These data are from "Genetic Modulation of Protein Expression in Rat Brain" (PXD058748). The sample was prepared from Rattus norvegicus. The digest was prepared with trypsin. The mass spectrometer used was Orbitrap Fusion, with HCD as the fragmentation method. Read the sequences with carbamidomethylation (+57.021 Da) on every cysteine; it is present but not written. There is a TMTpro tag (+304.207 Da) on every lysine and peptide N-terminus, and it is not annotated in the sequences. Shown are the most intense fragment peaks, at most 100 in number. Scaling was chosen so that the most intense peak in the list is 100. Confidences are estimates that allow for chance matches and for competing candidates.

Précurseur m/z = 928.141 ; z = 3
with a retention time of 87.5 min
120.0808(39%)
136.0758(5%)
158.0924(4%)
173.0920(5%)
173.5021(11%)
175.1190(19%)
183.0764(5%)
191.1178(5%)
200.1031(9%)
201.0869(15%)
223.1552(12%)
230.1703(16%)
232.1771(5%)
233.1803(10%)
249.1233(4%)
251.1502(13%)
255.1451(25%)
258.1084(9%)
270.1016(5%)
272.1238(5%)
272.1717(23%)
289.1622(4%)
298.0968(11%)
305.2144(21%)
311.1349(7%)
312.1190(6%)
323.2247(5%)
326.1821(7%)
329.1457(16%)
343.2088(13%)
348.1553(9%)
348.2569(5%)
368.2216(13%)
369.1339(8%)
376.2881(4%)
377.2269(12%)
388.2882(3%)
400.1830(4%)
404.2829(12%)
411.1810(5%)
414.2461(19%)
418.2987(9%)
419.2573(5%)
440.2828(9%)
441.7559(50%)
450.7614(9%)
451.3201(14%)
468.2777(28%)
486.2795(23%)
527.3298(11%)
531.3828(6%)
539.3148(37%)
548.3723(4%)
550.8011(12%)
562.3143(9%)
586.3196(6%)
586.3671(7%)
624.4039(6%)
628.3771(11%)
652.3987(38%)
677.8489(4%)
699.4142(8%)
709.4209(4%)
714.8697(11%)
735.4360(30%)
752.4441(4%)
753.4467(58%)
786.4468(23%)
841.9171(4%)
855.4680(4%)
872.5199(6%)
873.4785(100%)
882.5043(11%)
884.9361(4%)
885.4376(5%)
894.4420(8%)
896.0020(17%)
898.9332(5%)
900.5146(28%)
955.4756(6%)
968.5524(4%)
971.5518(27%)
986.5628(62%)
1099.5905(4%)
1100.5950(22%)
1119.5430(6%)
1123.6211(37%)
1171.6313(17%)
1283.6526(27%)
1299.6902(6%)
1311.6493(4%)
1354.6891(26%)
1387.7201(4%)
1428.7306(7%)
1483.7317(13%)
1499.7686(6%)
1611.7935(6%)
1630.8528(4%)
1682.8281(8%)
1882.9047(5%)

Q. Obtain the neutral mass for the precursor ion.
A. Neutral mass: 2781.401 Da; formula: (m/z − 1.00728) × 3.

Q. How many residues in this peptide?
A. 23 amino acid residues.

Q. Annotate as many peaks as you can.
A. y1 +R (175.12) | y2 +P (272.17) | y3 +A (343.21) | y4 +A (414.25) | y5 +I (527.33) | y6 +T (628.38) | y7 +A (699.41) | y8 +S (786.45) | y9 +S (873.48) | y10 +L (986.56) | y11 +H (1123.62) | y11^2+ (562.31) | y12 +C (1283.65) | y13 +A (1354.69) | y13^2+ (677.85) | y14 +E (1483.73) | y15 +Q (1611.79) | y16 +A (1682.83) | y16^2+ (841.92) | y18 +AE (1882.90) | b1 +Y (468.28) | b2 +A (539.31) | b3 +L (652.40) | b4 +T (753.45) | b5 +F (900.51) | b6 +A (971.55) | b7 +E (1100.60) | b8 +A (1171.63) | b9 +Q (1299.69) | b10 +E (1428.73) | b11 +A (1499.77) | b13^2+ +CH (898.93) | b14^2+ +L (955.48) | y1-NH3 (158.09) | y2-NH3 (255.15) | y3-NH3 (326.18) | y9-H2O (855.47) | y10-H2O (968.55) | b4-H2O (735.44) | b5-H2O (882.50) | b18-H2O^2+ (1119.54) | a1 (440.28) | a3 (624.40) | a5 (872.52) | int. AT (173.09) | int. AE-H2O (183.08) | int. AQ (200.10) | int. AE (201.09) | int. HL-CO (223.16) | int. TF (249.12) | int. HL (251.15) | int. QE (258.11) | int. CH-CO (270.10) | int. AEA (272.12) | int. CH (298.10) | int. EAQ-H2O (311.13) | int. EAQ (329.15) | int. FAE (348.16) | int. ACH (369.13) | int. AEAQ (400.18) | int. CHL (411.18) | imm F (120.08) | imm Y (136.08) | cleaved tag (305.21)

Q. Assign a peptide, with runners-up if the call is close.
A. YALTFAEAQEACHLSSATIAAPR [0.99]

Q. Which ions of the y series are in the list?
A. y1, y2, y3, y4, y5, y6, y7, y8, y9, y10, y11, y12, y13, y14, y15, y16 and y18.

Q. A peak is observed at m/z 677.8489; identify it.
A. The ion at m/z 677.8489 is y13^2+, corresponding to the last 13 residues (ACHLSSATIAAPR), charge 2+.

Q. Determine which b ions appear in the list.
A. b1, b2, b3, b4, b5, b6, b7, b8, b9, b10, b11, b13 and b14.